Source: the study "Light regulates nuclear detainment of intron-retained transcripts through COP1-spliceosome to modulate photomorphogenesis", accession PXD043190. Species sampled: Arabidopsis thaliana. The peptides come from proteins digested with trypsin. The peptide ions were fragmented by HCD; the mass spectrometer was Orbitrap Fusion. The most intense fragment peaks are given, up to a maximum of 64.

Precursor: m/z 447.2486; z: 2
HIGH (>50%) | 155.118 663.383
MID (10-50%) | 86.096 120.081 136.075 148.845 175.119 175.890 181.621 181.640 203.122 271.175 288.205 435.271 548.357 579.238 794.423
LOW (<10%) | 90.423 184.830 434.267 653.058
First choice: VMDIFIR [confident, 99%]
Matched intensity: 63%
Bond coverage: 6 of 6
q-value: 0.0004
Measured neutral mass: 892.483 Da
Annotation: y(5) at 663.383, a(2) at 203.122, y(4) at 548.357, y(6) at 794.423, y(3) at 435.271, Imm-F at 120.081, y(1) at 175.119, Imm-L/I at 86.096, y(2)-NH3 at 271.175, y(2) at 288.205